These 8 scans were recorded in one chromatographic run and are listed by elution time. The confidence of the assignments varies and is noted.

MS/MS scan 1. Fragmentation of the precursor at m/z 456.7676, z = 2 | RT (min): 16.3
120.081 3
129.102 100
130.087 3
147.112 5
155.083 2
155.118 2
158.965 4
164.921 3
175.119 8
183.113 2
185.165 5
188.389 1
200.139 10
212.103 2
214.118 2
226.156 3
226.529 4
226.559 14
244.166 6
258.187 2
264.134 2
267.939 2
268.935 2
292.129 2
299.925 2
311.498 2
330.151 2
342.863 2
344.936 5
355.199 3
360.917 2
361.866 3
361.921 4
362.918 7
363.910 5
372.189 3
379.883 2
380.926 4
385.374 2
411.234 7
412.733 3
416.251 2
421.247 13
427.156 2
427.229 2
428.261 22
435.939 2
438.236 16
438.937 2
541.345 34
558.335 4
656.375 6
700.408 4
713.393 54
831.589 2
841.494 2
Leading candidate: AKGDIPGVR
Certainty: highly likely, 95%
Molecular formula: C39H69N13O12 | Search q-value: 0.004
Identified fragments:
- 713.393: y7
- 541.345: y5
- 428.261: y4
- 421.247: y8 2+
- 200.139: b2
- 175.119: y1
- 411.234: y4-NH3
- 656.375: y6
- 372.189: b4
- 412.733: y8-NH3 2+
- 183.113: b2-NH3
- 841.494: y8

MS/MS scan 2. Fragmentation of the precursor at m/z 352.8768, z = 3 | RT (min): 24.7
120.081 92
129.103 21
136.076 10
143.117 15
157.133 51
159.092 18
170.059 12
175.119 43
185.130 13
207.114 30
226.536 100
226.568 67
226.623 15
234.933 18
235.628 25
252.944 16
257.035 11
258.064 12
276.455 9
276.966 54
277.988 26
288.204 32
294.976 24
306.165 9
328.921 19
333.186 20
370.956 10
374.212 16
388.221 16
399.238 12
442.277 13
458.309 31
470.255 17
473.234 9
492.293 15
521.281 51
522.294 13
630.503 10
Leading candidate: not identified

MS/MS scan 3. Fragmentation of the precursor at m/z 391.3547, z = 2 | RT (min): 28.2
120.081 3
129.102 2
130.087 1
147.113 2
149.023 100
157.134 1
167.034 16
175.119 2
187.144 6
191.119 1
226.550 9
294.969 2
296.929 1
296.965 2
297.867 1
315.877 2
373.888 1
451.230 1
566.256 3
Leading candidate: not identified

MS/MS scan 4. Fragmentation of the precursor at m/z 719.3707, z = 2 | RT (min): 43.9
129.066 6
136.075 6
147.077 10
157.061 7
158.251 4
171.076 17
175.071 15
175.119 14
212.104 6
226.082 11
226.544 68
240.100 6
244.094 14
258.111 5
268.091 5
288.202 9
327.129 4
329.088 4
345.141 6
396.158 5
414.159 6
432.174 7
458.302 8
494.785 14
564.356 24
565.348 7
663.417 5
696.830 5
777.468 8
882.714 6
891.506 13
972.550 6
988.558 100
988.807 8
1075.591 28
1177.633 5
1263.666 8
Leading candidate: unassigned

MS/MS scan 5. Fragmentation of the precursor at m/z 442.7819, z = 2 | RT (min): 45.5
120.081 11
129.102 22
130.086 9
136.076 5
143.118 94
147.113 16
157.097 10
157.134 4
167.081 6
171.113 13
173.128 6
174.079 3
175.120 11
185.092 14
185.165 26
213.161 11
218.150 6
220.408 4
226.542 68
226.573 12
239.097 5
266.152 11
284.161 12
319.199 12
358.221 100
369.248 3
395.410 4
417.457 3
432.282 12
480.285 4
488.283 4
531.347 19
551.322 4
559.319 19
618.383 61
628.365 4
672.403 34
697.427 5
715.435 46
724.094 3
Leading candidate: VILAAIER
Certainty: about even, 55%
Alternative assignments: VLLAALER - less likely, 10%
Identified fragments (top candidate):
- 672.403: y6
- 185.165: a2
- 559.319: y5
- 213.161: b2
- 175.120: y1
- 488.283: y4
Likely co-fragmented peptide: GLPSVLTAK, charge 2, m/z 443.27; its peaks: y1 147.113, b2 171.113, y2 218.150, y3 319.199, y4 432.282, y5 531.347, y6 618.383, y7 715.435

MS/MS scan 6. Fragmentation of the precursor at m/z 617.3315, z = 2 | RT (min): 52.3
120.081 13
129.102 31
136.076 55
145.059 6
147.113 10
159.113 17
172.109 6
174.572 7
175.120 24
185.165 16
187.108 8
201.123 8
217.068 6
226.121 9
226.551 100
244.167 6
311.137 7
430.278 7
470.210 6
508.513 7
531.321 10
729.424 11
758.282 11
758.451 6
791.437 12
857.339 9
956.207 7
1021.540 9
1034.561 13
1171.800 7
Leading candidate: no reliable match

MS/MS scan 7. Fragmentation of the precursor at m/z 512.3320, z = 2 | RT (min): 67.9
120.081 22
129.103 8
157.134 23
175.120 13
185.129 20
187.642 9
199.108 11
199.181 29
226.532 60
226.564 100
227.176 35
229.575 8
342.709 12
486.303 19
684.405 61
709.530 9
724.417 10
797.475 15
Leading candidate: LLLPTPTLR
Certainty: highly likely, 85%
Molecular formula: C48H86N12O12 | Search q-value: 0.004
Identified fragments:
- 684.405: y6
- 227.176: b2
- 199.181: a2
- 486.303: y4
- 797.475: y7
- 175.120: y1
- 342.709: y6 2+

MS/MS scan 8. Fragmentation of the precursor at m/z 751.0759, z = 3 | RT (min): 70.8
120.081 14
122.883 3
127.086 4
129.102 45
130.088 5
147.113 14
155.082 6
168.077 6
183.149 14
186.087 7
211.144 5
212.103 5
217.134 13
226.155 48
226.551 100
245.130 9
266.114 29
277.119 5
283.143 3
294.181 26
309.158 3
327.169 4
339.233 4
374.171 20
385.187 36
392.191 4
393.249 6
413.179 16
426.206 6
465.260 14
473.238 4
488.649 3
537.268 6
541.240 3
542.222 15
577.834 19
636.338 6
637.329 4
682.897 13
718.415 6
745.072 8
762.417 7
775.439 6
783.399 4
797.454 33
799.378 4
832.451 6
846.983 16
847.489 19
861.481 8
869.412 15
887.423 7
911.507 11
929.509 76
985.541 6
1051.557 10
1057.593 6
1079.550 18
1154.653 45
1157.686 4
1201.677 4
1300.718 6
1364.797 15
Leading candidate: no reliable match

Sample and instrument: The analysed material came from Fomitopsis pinicola. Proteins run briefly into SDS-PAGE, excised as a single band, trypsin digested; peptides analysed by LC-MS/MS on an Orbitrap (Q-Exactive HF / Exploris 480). Proteins were proteolysed with trypsin. Note that the instrument was Orbitrap Exploris 480.